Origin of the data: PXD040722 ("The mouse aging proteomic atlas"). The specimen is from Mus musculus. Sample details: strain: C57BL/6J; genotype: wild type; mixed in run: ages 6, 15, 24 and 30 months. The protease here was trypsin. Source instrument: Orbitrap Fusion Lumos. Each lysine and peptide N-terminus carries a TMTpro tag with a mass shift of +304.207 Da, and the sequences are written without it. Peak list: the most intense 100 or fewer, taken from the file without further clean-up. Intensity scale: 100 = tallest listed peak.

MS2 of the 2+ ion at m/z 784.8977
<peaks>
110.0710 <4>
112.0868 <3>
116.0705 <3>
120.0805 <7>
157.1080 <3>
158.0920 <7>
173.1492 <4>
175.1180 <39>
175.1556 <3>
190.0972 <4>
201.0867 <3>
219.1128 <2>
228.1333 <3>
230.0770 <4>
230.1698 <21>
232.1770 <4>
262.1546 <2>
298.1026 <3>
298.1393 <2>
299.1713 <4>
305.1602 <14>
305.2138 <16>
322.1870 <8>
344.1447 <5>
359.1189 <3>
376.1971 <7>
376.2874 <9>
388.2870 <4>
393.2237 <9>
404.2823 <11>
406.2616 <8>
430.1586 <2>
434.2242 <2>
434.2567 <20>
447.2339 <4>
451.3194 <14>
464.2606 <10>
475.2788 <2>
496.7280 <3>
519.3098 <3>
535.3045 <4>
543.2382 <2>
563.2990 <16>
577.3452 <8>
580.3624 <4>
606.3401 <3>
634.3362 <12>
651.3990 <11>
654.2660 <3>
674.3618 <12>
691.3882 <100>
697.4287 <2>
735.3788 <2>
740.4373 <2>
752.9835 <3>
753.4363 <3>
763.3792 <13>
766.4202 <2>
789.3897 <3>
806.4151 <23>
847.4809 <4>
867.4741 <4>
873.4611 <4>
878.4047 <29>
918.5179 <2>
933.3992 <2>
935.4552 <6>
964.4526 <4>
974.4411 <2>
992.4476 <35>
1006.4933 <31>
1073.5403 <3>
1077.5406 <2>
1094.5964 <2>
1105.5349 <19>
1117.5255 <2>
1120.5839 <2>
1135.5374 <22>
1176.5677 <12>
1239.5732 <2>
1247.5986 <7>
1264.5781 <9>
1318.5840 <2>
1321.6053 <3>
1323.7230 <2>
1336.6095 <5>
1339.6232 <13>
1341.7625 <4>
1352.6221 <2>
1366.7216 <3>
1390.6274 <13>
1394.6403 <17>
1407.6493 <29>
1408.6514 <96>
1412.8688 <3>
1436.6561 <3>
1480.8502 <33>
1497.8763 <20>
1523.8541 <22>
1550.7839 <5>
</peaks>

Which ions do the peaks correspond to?
  175.1180 y1 +R
  322.1870 y2 +F
  393.2237 y3 +A
  464.2606 y4 +A
  577.3452 y5 +L
  691.3882 y6 +N
  806.4151 y7 +N[Deamidated]
  935.4552 y8 +E
  1006.4933 y9 +A
  1135.5374 y10 +E
  434.2567 b1 +E
  563.2990 b2 +E
  634.3362 b3 +A
  763.3792 b4 +E
  878.4047 b5 +N[Deamidated]
  992.4476 b6 +N
  1105.5349 b7 +L
  1176.5677 b8 +A
  1247.5986 b9 +A
  157.1080 y1-H2O
  158.0920 y1-NH3
  305.1602 y2-NH3
  376.1971 y3-NH3
  447.2339 y4-NH3
  674.3618 y6-NH3
  789.3897 y7-NH3
  1117.5255 y10-H2O
  974.4411 b6-H2O
  406.2616 a1
  535.3045 a2
  606.3401 a3
  735.3788 a4
  964.4526 a6
  1077.5406 a7
  201.0867 internal EA
  219.1128 internal AF
  228.1333 internal NL
  230.0770 internal N[Deamidated]N
  299.1713 internal NLA
  359.1189 internal EN[Deamidated]N
  430.1586 internal AEN[Deamidated]N
  112.0868 imm(R-NH3)
  120.0805 imm(F)
  305.2138 cleaved tag

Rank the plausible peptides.
EEAEN[Deamidated]NLAAFR
Match probability: 0.99
Other contenders: none found

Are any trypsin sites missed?
None.